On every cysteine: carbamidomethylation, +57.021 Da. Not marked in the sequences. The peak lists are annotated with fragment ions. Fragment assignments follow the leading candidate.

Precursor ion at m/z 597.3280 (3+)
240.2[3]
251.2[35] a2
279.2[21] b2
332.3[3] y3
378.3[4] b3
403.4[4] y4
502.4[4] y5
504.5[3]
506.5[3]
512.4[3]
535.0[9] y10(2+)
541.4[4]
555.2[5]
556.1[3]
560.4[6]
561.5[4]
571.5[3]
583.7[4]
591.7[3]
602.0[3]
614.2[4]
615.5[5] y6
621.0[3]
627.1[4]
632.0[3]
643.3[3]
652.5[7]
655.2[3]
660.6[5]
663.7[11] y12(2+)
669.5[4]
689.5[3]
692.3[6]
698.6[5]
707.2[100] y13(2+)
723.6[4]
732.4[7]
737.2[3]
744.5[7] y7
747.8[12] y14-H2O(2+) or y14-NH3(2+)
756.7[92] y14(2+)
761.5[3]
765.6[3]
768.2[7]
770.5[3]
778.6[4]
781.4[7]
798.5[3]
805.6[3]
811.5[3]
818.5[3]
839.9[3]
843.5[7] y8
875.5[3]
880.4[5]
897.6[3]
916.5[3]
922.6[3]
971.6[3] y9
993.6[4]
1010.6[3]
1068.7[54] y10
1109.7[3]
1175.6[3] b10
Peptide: DYVSEKPQVEIVAGKK
Posterior probability: 0.99
Next best: n/a
Modified residues: none | Explained intensity: 67% | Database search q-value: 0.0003 | Precursor neutral mass: 1788.962 Da

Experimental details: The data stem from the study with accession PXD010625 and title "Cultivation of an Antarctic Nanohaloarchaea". Recorded for this sample: run type: fraction series; organism: Candidatus Nanohaloarchaeum antarcticus with Halorubrum lacusprofundi (enrichment co-culture); material: cells (whole cell protein extract); extract: SDS-PAGE gel slice, in-gel trypsin digest; fraction: gel slice 52-95 kDa. Digestion was done with trypsin. MS/MS acquired on Orbitrap Fusion Lumos. Expect fragment mass errors of up to 0.5 m/z.